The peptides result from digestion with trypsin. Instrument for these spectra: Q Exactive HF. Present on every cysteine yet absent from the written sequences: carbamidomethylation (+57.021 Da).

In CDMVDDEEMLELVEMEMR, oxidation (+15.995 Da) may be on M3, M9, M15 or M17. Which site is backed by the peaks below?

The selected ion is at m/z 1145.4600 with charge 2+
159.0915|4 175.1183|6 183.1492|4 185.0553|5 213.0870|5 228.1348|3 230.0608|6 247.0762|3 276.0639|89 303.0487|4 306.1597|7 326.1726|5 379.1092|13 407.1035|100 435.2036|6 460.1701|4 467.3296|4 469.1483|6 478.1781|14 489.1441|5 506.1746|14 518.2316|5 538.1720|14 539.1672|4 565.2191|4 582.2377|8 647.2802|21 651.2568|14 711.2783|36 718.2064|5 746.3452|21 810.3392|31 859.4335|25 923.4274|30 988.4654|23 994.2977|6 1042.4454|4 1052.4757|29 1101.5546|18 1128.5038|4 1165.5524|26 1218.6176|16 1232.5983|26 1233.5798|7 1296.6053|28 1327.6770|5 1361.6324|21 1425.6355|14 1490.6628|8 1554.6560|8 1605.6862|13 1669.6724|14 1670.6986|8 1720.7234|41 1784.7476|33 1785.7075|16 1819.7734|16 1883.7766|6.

The ions y2 at 306.1597 and y3 at 435.2036 fit M15 and not M17. The signal assigned to y5 at 711.2783, y6 at 810.3392 and y7 at 923.4274 is compatible with M15 and not with M9. M15, not M3, is consistent with b3 at 407.1035, y5 at 711.2783 and y14 at 1784.7476. The modified residue is M15: CDMVDDEEMLELVEM[Oxidation]EMR.

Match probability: 98%
Fragment assignments: y1 (175.1183), int DM (247.0762), b2 (276.0639), y2 (306.1597), a3 (379.1092), b3 (407.1035), y3 (435.2036), a4 (478.1781), int DDEE (489.1441), b4 (506.1746), y4-NH3 (565.2191), y4 (582.2377), y5-CH4SO (647.2802), y5 (711.2783), b6-H2O (718.2064), y6-CH4SO (746.3452), y6 (810.3392), y7-CH4SO (859.4335), y7 (923.4274), b8 (994.2977), y8 (1052.4757), y9-CH4SO (1101.5546), y9 (1165.5524), y10-CH4SO (1232.5983), y10 (1296.6053), y11-CH4SO (1361.6324), y11 (1425.6355), y12 (1554.6560), y14-CH4SO (1720.7234), y14 (1784.7476), y15 (1883.7766)